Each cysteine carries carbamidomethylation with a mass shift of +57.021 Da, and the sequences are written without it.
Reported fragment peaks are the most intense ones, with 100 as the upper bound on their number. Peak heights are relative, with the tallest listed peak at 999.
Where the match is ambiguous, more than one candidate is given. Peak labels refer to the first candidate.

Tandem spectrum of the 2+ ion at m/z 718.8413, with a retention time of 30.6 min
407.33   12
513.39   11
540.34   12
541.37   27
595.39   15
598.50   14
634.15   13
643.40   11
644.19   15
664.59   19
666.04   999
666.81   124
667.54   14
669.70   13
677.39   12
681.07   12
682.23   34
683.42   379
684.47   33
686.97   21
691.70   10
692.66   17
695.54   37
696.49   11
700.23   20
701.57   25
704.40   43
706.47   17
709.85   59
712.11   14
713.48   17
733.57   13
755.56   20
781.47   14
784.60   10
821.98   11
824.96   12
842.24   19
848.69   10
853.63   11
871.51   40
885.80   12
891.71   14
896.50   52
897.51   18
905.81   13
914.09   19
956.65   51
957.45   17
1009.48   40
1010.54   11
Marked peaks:
541.37 → b5
682.23 → y6
709.85 → p-H2O++
755.56 → b7
896.50 → y8
897.51 → y8 isotope
1009.48 → y9
1010.54 → y9 isotope
Peptide call: GLAWIDVSDGEM[Oxidation]K (probable, 90%)
PTMs: oxidation on M12; Theoretical neutral mass: 1435.6653 Da; Matched intensity: 11%; Bond coverage: 3 of 12; From protein: Aspartate--tRNA ligase (aspS, A0AAC9QTV8); Location: 356-368; Observed mass: 1435.668 Da; Order taken from the database: G1-W4, D6-V7, S8-K13

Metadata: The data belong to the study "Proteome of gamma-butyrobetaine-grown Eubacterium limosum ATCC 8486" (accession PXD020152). The sample originates from Eubacterium limosum. Conditions of this sample: strain: ATCC 8486; genome: CP019962.1; material: cells; treatment: gamma-butyrobetaine as growth substrate; dose: 50 mM; medium: defined anaerobic low salt medium. Protease: trypsin. Mass spectrometer used: Orbitrap Fusion. The fragment scans are low resolution (about ±0.5 m/z).